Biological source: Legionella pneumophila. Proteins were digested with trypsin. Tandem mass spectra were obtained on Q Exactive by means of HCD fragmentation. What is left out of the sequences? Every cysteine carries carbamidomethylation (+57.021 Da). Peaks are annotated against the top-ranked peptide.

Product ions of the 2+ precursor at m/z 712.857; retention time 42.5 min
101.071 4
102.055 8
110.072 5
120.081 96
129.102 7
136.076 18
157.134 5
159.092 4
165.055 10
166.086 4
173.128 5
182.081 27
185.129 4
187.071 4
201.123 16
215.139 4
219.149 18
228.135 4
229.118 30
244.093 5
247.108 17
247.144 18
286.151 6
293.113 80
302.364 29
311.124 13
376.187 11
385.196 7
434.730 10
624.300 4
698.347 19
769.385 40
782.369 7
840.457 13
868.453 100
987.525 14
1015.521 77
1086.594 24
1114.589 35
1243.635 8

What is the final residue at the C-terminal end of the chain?
Tyrosine, i.e. Y.

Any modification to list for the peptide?
No, none.

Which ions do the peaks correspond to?
868.453  b8
120.081  immonium F
293.113  y2-H2O
1015.521  b9
769.385  b7
1114.589  b10
229.118  LD internal
182.081  y1
1086.594  a10
698.347  b6
219.149  VF-CO internal
247.144  VF internal
136.076  immonium Y
201.123  SL internal
987.525  a9
840.457  a8
311.124  y2
376.187  b7-H2O(2+)
434.730  b8(2+)
102.055  immonium E
1243.635  b11
385.196  b7(2+)
286.151  b2
173.128  SL-CO internal
187.071  DA internal

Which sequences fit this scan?
* REPSLDAVFVEY	confident

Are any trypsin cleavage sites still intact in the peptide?
Yes: after R1 (1 in all).

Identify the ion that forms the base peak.
The ion b8 gives the peak at m/z 868.453; it corresponds to the first 8 residues (REPSLDAV), charge 1+.